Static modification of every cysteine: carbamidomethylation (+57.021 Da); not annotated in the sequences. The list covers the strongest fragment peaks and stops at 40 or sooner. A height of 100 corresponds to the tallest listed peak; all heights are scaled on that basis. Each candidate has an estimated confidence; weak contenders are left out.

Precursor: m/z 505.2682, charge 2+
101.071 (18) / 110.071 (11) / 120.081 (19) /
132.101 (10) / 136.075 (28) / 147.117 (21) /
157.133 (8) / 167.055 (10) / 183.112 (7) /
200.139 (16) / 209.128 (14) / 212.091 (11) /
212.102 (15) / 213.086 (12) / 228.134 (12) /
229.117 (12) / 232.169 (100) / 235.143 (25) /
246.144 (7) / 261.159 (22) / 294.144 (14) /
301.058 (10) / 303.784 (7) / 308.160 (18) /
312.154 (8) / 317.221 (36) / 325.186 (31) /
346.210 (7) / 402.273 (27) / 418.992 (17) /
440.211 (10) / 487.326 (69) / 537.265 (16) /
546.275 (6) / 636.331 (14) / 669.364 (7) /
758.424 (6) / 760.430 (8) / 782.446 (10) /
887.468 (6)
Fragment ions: b_3 325.186, imm(Q) 101.071, b_3-NH3 308.160, b_5 537.265, b_2 212.102, b_6 636.331, y_2-NH3 229.117, y_2-H2O 228.134, y_1 132.101, y_2 246.144
Best candidate: NPLPDVQNI
Estimated confidence: secure
Mods: none
Molecular formula: C44H72N12O15
Calculated monoisotopic mass: 1008.5240 Da
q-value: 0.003
Observed mass: 1008.522 Da

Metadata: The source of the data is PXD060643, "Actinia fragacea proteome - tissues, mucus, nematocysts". Derived from Actinia fragacea. Experimental condition: extract: SDT buffer protein extract, trypsin digest. The digesting enzyme was trypsin. MS instrument: Q Exactive HF | fragmentation: HCD.